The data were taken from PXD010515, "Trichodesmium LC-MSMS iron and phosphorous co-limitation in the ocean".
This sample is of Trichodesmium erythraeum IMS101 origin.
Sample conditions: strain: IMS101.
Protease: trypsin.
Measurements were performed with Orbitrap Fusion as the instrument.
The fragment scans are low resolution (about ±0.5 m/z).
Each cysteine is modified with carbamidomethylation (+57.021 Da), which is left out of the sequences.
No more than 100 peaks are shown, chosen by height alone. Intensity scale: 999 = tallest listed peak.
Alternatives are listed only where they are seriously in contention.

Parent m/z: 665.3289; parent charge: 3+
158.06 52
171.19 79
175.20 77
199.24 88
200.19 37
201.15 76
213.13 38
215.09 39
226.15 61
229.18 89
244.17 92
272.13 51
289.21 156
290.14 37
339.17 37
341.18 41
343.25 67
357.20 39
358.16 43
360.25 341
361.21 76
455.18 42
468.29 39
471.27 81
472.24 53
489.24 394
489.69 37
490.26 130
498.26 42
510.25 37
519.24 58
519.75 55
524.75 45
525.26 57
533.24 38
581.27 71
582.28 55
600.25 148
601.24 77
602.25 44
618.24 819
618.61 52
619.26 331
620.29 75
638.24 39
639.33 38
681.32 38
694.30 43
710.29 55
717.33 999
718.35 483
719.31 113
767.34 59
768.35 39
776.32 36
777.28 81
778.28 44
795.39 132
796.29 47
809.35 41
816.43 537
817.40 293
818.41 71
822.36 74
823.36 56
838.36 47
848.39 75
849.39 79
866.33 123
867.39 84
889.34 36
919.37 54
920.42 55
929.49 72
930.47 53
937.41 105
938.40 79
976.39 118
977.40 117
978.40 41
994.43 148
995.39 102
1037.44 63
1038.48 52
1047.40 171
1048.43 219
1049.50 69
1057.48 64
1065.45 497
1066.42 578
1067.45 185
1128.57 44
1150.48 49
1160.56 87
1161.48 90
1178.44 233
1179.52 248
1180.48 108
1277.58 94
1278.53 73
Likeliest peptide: ENIWDHAAGAIVVEEAGGR
Conf.: 0.99
Mods: none; Error: -0.2 ppm; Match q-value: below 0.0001; Protein match: 3'(2'),5'-bisphosphate nucleotidase (Tery_1792, Q114M3); Residues: 261-279; Protein's organism: Trichodesmium erythraeum; Precursor neutral mass: 1992.965 Da; Residues whose order the peaks leave open: E1-N2, W4-H6
Ion assignments: 175.20 y1; 289.21 y3; 360.25 y4; 489.24 y5; 618.24 y6; 717.33 y7; 816.43 y8; 929.49 y9; 1057.48 y11; 1128.57 y12; 244.17 b2; 357.20 b3; 795.39 b6; 866.33 b7; 937.41 b8; 994.43 b9; 1065.45 b10; 533.24 b10^2; 1178.44 b11; 1277.58 b12; 158.06 y1-NH3; 215.09 y2-NH3; 471.27 y5-H2O; 339.17 b3-H2O; 525.26 b4-H2O; 777.28 b6-H2O; 848.39 b7-H2O; 849.39 b7-NH3; 919.37 b8-H2O; 920.42 b8-NH3; 976.39 b9-H2O; 1047.40 b10-H2O; 1048.43 b10-NH3; 1160.56 b11-H2O; 1161.48 b11-NH3; 600.25 y6-H2O or y13^2; 361.21 y4+i; 718.35 y7+i; 796.29 b6+i; 817.40 y8+i; 867.39 b7+i; 930.47 y9+i; 938.40 b8+i; 995.39 b9+i; 1049.50 b10-NH3+i; 1278.53 b12+i